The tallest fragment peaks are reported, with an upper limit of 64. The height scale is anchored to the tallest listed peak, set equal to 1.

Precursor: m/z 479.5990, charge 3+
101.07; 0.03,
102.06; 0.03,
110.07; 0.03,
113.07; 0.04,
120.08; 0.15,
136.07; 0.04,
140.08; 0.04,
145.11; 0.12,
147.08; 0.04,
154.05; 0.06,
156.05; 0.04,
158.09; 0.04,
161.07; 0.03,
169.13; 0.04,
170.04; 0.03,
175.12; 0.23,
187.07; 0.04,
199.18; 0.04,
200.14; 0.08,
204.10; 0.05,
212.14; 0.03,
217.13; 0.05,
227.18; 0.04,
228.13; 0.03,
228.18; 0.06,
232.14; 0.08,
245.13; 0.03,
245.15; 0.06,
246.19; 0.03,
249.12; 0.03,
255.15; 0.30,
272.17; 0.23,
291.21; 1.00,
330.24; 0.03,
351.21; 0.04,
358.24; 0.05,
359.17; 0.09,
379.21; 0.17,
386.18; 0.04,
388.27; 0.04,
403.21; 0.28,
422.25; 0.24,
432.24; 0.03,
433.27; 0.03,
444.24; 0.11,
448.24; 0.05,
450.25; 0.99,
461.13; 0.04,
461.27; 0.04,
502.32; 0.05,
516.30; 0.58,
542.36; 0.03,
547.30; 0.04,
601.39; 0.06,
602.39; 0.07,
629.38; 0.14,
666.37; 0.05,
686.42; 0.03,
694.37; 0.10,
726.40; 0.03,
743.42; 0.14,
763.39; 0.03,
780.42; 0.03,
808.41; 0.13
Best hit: [+144.1021]-SFAPFNILMPR
Assignment confidence: 0.99
Mass error: -1.1 ppm
Share of listed intensity explained: 65%
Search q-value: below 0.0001
Taxon: Mus musculus
Residues whose order the peaks leave open: none
Fragment ions: b3 = 450.25, y4 = 516.30, y2-NH3 = 255.15, y3 = 403.21, a3 = 422.25, y1 = 175.12, y2 = 272.17, b2 = 379.21, F immonium = 120.08, y5 = 629.38, y6 = 743.42, b6 = 808.41, intact tag = 145.11, b5 = 694.37, int(PFN) = 359.17, b1 = 232.14, int(NI-CO) = 200.14, int(PF-CO) = 217.13, a5 = 666.37, int(IL-CO) = 199.18, y3-NH3 = 386.18, y1-NH3 = 158.09, b4 = 547.30, a2 = 351.21, int(IL) = 227.18, b3-H2O = 432.24, int(NI) = 228.13, a6 = 780.42, int(PF) = 245.13, y6-NH3 = 726.40

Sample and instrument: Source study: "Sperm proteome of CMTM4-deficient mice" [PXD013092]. Organism of origin: Mus musculus. Digestion was done with trypsin. Spectra from Q Exactive.